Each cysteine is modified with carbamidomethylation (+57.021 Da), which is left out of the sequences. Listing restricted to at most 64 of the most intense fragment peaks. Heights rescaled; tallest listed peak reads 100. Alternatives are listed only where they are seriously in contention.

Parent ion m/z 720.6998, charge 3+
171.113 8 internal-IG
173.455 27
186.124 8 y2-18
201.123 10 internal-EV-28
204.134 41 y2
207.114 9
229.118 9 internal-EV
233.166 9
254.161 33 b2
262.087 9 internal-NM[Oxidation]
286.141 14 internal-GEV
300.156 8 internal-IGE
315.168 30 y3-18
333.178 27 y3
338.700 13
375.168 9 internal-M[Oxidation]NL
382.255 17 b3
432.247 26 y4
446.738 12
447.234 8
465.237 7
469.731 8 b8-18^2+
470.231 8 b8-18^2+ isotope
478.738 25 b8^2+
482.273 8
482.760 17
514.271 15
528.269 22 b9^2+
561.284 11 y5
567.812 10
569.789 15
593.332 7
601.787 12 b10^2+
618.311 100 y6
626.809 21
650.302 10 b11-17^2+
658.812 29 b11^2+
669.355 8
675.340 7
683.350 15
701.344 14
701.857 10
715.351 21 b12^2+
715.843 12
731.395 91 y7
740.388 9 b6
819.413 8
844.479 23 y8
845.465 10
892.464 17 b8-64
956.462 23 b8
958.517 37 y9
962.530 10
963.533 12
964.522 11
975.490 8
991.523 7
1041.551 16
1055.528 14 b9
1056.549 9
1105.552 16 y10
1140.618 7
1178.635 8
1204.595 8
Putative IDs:
  RPKPNM[Oxidation]SEVM[Oxidation]NLIGEVEGK (confident, 99%)
Elemental formula: C90H154N26O31S2 | Precursor error: +2.8 ppm | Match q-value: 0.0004 | Species: Fusobacterium nucleatum | Measured neutral mass: 2159.078 Da

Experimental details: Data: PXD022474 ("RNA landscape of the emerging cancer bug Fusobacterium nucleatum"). This one is from Fusobacterium nucleatum subsp. nucleatum ATCC 23726. Conditions of this sample: strain: ATCC 23726. Proteolytic enzyme: trypsin. The measurements used Orbitrap Fusion as the mass spectrometer and HCD for fragmentation.